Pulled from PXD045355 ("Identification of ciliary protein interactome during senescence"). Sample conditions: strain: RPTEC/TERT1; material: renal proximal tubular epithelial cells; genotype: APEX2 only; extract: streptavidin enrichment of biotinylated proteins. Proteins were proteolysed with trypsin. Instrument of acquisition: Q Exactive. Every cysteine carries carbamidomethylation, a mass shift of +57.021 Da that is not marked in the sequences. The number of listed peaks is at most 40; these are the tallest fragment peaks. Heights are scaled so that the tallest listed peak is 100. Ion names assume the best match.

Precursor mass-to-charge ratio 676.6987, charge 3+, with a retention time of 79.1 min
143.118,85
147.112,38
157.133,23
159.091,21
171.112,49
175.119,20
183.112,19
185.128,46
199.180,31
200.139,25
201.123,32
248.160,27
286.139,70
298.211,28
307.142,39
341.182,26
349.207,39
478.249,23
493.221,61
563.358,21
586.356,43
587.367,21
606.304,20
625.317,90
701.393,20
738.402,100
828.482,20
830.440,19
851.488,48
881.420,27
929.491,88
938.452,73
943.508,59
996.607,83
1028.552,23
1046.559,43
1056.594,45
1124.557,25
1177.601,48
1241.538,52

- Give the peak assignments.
  147.112 (y1), 248.160 (y2), 349.207 (y3), 478.249 (y4), 625.317 (y5), 738.402 (y6), 851.488 (y7), 929.491 (y16(2+)), 171.112 (b2), 587.367 (b5), 1046.559 (b10), 1177.601 (b11), 1028.552 (b10-H2O), 143.118 (a2)

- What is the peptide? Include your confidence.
  AVFLRPSSSTMILFETTK
Estimated probability: 99%